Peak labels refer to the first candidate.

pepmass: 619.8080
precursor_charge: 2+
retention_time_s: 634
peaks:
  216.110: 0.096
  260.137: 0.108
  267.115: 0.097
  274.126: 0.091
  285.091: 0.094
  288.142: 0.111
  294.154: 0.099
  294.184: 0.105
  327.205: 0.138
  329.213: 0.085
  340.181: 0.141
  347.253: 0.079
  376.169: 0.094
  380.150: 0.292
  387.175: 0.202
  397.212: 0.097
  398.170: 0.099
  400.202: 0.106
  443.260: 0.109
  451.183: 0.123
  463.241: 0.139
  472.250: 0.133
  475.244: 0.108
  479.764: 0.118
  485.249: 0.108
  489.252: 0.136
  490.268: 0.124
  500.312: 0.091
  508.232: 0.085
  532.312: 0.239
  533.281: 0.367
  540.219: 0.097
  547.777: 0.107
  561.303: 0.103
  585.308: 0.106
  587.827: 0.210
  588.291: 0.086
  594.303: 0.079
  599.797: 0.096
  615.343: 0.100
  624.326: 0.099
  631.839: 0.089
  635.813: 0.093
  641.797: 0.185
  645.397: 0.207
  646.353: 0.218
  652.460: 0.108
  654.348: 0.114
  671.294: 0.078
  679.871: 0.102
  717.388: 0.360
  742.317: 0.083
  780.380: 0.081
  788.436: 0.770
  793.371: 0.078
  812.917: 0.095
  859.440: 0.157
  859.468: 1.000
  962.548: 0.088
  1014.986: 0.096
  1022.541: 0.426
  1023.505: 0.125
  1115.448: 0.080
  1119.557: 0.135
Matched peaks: internal AAAL = 327.205, b3 = 380.150, b4 = 451.183, y4 = 533.281, y5 = 646.353, y6 = 717.388, y7 = 788.436, y8 = 859.468, y9 = 1022.541
Candidate: SEYAAALAWEK
Assignment confidence: very strong
Alternative assignments: n/a
Theoretical neutral mass: 1237.5979 Da
Error: +2.9 ppm
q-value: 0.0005
Neutral mass: 1237.601 Da

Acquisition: Cleaved with trypsin.